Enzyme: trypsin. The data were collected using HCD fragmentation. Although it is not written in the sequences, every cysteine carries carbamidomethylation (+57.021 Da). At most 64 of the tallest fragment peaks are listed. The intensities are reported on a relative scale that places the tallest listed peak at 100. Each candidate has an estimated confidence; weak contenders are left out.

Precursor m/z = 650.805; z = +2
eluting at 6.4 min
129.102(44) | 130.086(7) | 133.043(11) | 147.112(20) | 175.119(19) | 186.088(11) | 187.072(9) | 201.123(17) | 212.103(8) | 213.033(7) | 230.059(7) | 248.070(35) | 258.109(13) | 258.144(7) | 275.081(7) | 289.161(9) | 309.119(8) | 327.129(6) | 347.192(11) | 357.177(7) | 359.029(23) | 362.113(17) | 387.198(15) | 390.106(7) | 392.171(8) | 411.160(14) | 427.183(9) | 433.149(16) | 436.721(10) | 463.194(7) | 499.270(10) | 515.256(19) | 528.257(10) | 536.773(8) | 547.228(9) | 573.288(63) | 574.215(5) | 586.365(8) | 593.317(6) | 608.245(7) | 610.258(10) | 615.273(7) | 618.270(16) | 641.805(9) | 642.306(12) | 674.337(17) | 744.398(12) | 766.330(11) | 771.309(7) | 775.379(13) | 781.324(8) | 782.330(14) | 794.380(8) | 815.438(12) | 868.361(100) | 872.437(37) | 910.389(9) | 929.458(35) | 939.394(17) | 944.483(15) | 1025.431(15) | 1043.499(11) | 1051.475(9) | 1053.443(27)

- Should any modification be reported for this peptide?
  No reportable modification.

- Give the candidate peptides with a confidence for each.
  * EGANGPTTPEAEK (0.99)

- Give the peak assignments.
  129.102 (y1-H2O), 130.086 (y1-NH3), 147.112 (y1), 187.072 (b2), 258.109 (b3), 258.144 (y2-H2O), 347.192 (y3), 357.177 (internal GPTT), 411.160 (b5-H2O), 427.183 (internal PEAE), 436.721 (y8 2+), 573.288 (y5), 641.805 (precursor-H2O 2+), 642.306 (precursor-H2O 2+ M+1), 674.337 (y6), 775.379 (y7), 872.437 (y8), 929.458 (y9), 1043.499 (y10)

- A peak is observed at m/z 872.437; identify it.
  Ion: y8. m/z: 872.437. Corresponds to the last 8 residues (PTTPEAEK), charge 1+.

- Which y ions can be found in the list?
  y1, y3, y5, y6, y7, y8, y9 and y10.

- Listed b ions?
  b2 and b3.

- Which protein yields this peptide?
  Glutamate dehydrogenase (GLUD2, A0A2B4RI81), residues 384 to 396.